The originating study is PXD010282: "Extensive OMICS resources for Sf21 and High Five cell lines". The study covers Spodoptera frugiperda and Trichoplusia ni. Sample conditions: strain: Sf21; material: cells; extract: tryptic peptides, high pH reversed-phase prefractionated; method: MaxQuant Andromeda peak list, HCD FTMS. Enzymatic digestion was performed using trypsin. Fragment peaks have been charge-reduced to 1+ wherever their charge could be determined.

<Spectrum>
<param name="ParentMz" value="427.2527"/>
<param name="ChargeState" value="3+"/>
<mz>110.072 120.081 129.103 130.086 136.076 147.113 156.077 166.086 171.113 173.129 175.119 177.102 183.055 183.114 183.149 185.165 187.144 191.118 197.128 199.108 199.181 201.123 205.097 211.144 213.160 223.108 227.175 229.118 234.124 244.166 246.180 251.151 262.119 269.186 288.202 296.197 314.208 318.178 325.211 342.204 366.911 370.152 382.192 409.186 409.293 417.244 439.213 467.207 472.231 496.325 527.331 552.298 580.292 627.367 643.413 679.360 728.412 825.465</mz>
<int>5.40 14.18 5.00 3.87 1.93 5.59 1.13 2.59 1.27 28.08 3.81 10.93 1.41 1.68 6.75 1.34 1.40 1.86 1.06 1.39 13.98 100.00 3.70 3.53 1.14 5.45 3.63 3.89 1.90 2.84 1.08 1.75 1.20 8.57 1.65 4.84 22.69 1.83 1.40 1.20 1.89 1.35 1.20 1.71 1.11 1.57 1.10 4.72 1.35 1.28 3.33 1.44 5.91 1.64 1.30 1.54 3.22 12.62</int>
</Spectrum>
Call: ILDLPTMHIVK (0.98)
Mods: none; Error: -0.6 ppm; Matched intensity: 29%; Bond coverage: 8 of 10; Species: Spodoptera frugiperda; Observed mass: 1278.736 Da; Cleavage: one end was not made by the enzyme; Order not fixed by the main ion series: H8-I9
Peak identities:
| m/z | ion |
|---|---|
| 314.208 | a3 |
| 199.181 | a2 |
| 825.465 | y7 |
| 580.292 | internal-PTMHI |
| 147.113 | y1 |
| 110.072 | Imm-H |
| 129.103 | y1-18 |
| 467.207 | internal-PTMH |
| 130.086 | y1-17 |
| 227.175 | b2 |
| 728.412 | y6 |
| 627.367 | y5 |
| 679.360 | internal-PTMHIV |
| 370.152 | internal-TMH |
| 496.325 | y4 |
| 342.204 | b3 |
| 382.192 | internal-MHI |
| 246.180 | y2 |